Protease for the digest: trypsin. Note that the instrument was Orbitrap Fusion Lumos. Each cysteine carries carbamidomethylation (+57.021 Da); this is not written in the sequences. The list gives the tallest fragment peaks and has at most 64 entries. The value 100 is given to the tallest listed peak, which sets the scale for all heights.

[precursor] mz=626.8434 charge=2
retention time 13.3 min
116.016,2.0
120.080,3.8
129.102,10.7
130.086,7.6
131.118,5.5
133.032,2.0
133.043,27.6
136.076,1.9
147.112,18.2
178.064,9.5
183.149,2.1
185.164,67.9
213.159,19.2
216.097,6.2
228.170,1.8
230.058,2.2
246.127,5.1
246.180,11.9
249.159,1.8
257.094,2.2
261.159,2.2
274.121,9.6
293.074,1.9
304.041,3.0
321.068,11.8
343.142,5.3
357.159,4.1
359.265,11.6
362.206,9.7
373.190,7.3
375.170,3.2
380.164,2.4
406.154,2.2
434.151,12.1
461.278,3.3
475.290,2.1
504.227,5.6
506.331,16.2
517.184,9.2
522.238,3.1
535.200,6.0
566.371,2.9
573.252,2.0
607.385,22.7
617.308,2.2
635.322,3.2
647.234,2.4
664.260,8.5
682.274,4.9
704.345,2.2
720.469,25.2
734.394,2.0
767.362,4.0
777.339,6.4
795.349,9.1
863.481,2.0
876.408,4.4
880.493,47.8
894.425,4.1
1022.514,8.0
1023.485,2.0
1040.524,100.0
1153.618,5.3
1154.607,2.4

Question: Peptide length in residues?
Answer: Peptide length = 10 residues.

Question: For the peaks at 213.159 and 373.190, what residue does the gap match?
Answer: Delta = 160.031; match: cysteine (C) with carbamidomethylation (residue mass 160.031).

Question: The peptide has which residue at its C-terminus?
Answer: Lysine, i.e. K.

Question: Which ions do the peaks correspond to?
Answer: y1 at 147.112, y2 at 246.180, y3 at 359.265, y4 at 506.331, y5 at 607.385, y6 at 720.469, y7 at 880.493, y8 at 1040.524, y9 at 1153.618, b2 at 213.159, b3 at 373.190, b7 at 894.425, y1-H2O at 129.102, y1-NH3 at 130.086, y2-H2O at 228.170, y8-H2O at 1022.514, b7-H2O at 876.408, a2 at 185.164, int LC-CO at 246.127, int FL at 261.159, int LC at 274.121, int CC-CO at 293.074, int CC at 321.068, int CLT-H2O at 357.159, int LTF at 362.206, int CLT at 375.170, int LCC at 434.151, int TFLV at 461.278, int LTFL at 475.290, int CLTF at 522.238, int CCLT at 535.200, imm(F) at 120.080, imm(C(cam)) at 133.043

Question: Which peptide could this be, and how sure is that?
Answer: VLCCLTFLVK
Estimated confidence: 99%
Not ruled out: nothing close

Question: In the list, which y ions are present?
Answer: y1, y2, y3, y4, y5, y6, y7, y8 and y9.